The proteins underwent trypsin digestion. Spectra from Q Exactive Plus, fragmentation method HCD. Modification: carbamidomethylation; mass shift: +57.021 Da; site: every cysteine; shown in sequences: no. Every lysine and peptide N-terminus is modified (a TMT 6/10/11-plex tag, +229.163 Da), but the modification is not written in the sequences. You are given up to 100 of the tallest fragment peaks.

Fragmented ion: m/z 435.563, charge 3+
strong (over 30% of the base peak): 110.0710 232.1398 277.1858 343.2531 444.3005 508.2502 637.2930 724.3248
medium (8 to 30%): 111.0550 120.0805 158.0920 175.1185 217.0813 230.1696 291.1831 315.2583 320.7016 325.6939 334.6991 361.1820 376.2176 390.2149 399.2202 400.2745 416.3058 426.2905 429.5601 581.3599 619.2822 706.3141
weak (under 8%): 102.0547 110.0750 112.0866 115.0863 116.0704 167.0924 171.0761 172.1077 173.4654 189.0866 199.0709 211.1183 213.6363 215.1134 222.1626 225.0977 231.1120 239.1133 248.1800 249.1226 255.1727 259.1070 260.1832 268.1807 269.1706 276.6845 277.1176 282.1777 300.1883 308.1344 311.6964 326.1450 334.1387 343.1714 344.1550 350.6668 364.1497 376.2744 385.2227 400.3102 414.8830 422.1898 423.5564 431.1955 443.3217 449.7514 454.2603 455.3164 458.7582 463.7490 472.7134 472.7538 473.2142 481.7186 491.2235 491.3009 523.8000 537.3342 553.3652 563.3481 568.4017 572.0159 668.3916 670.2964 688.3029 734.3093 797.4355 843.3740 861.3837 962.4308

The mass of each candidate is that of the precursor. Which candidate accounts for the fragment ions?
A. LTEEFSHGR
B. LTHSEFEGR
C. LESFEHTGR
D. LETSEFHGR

Choose B, LTHSEFEGR. Totals of matched b and y ions: 8 for A, 19 for B, 5 for C and 5 for D.

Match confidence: 99%
Identified fragments:
E immonium	102.0547
H immonium	110.0710
R-NH3 immonium	112.0866
F immonium	120.0805
y1-NH3+	158.0920
y1+	175.1185
internal SE-CO	189.0866
internal SE-H2O	199.0709
internal TH-CO	211.1183
y2-NH3+	215.1134
internal SE	217.0813
internal HS	225.0977
intact tag	230.1696
y2+	232.1398
internal TH	239.1133
internal EF-CO	249.1226
internal EF-H2O	259.1070
internal EF	277.1176
b3-H2O++	282.1777
b3++	291.1831
internal THS-H2O	308.1344
a1+	315.2583
b4-H2O++	325.6939
internal THS	326.1450
internal FEG	334.1387
b4++	334.6991
y3-H2O+	343.1714
b1+	343.2531
y3-NH3+	344.1550
y3+	361.1820
internal SEF	364.1497
b5-H2O++	390.2149
b5++	399.2202
a2+	416.3058
y7-H2O++	422.1898
b2-H2O+	426.2905
prec-H2O+++	429.5601
y7++	431.1955
b2+	444.3005
b6-H2O++	463.7490
y8-H2O++	472.7134
b6++	472.7538
y8++	481.7186
y4-NH3+	491.2235
y4+	508.2502
a3+	553.3652
b3-H2O+	563.3481
b3+	581.3599
y5-H2O+	619.2822
y5+	637.2930
b4+	668.3916
y6-H2O+	706.3141
y6+	724.3248
b5+	797.4355
y7-H2O+	843.3740
y7+	861.3837
y8+	962.4308